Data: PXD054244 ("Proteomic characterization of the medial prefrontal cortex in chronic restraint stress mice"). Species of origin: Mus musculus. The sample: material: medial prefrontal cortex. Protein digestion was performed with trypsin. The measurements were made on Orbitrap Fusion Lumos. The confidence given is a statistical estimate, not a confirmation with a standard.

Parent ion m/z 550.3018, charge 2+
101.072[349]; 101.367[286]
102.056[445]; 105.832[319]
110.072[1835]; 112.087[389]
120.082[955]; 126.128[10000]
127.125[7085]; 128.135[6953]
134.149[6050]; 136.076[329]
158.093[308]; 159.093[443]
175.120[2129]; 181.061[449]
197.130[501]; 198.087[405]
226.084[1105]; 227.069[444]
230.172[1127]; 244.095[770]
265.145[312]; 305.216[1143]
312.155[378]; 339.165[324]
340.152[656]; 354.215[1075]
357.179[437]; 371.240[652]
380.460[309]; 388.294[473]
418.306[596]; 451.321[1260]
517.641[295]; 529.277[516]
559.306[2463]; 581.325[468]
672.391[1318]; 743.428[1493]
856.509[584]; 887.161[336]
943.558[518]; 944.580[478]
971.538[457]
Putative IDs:
- QDLALGMPVR - 0.99
Molecular formula: C47H82N14O14S; Calculated monoisotopic mass: 1098.5856 Da; Explained intensity: 25%; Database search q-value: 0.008
Fragment matches:
  101.07 a1
  112.09 R-NH3 immonium
  158.09 y1-NH3
  175.12 y1
  226.08 b2-H2O
  227.07 b2-NH3
  244.10 b2
  339.17 b3-H2O
  340.15 b3-NH3
  354.22 y3-NH3
  357.18 b3
  371.24 y3
  559.31 y5
  672.39 y6
  743.43 y7
  856.51 y8
  971.54 y9